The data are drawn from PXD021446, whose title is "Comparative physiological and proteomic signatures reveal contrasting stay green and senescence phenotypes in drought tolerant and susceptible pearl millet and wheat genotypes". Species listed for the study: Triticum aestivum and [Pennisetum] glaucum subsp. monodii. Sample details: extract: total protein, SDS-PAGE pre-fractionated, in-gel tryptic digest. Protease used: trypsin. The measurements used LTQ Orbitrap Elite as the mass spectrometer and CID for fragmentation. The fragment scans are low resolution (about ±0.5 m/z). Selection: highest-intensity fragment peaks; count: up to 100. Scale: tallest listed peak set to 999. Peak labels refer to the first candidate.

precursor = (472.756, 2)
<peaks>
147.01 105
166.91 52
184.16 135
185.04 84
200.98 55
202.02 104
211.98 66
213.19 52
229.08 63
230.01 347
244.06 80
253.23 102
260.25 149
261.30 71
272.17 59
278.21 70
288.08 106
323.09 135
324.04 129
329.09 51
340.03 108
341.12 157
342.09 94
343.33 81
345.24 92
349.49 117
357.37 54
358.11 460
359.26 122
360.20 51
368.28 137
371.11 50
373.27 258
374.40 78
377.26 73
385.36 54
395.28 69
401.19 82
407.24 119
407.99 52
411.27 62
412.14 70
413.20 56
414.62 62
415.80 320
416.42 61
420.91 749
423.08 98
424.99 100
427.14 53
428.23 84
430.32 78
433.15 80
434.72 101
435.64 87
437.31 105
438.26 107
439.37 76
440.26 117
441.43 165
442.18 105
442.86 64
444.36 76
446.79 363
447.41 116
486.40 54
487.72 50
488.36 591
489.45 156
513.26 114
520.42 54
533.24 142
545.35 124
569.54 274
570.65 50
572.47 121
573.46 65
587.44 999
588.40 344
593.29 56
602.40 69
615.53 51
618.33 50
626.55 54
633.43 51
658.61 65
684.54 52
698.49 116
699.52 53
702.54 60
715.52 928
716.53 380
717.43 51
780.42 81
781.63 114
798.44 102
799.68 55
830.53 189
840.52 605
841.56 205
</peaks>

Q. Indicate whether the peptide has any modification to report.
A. Negative.

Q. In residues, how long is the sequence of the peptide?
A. Number of residues: 8.

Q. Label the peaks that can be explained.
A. y1 = 147.01 | b2 = 230.01 | y2 = 260.25 | b3-NH3 = 341.12 | b3 = 358.11 | b3 13C = 359.26 | y3 = 373.27 | y3 13C = 374.40 | y7^2 = 415.80 | b4-NH3 = 440.26 | y4 = 488.36 | y4 13C = 489.45 | y5 = 587.44 | y5 13C = 588.40 | y6-NH3 = 698.49 | y6-NH3 13C = 699.52 | y6 = 715.52 | y6 13C = 716.53 | b7-H2O = 780.42 | b7 = 798.44 | y7 = 830.53

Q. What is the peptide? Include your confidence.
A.
1. NDQVDLLK [99%]

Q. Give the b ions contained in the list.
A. b2, b3 and b7.

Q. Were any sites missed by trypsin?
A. Zero.

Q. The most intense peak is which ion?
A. The signal at m/z 587.44 is annotated y5: the last 5 residues (VDLLK), charge 1+.

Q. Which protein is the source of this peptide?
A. Single-stranded DNA binding protein Ssb-like OB fold domain-containing protein (CFC21_040828, A0A9R1JTG7, Triticum aestivum), residues 81 to 88.